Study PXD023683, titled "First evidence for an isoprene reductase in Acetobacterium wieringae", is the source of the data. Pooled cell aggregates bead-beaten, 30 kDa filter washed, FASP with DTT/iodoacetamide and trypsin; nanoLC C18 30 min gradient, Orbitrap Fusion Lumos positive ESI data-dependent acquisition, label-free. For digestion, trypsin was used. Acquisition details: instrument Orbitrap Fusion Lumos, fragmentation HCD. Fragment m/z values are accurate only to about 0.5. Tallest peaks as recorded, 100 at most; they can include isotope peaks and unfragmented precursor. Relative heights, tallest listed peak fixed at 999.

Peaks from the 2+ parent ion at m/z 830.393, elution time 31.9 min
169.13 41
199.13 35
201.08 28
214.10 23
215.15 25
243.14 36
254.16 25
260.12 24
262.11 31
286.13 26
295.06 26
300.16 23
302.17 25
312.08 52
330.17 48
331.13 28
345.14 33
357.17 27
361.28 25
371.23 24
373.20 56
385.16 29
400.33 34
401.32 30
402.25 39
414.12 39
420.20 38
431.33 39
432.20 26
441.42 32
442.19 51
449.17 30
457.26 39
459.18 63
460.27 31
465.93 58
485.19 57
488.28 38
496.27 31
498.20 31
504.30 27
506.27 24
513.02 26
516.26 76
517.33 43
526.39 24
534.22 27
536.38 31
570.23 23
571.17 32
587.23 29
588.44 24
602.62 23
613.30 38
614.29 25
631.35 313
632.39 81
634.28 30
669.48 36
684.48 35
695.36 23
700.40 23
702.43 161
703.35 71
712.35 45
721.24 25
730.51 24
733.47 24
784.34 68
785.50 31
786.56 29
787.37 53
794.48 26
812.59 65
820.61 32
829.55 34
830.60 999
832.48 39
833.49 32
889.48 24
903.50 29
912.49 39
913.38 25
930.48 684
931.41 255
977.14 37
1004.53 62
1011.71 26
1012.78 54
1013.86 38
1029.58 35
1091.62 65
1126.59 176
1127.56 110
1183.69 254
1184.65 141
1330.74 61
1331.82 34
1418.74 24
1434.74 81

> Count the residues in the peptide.
18 residues.

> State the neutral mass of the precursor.
Multiplying (m/z − 1.00728) by 2 gives a neutral mass of 1658.771 Da.

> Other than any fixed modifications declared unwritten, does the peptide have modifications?
Modifications to report: none.

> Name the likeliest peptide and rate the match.
* GGAGSFGPVPMAPNSADK [secure, 99%]

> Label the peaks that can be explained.
y2 262.11, y4 420.20, y7 702.43, y9 930.48, y9(2+) 465.93, y12 1183.69, y13 1330.74, b4 243.14, b5 330.17, b9 730.51, y4-18 402.25, y7-18 684.48, y9-18 912.49, b6-18 459.18, b9-18 712.35, a4 215.15, a5 302.17, a6 449.17, y6 or b8 631.35, y11 or b13 1126.59, y7 13C 703.35, y9 13C 931.41, y12 13C 1184.65, y13 13C 1331.82

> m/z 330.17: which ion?
The m/z 330.17 peak is b5, meaning the first 5 residues (GGAGS), charge 1+.

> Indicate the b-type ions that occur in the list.
b4, b5 and b9.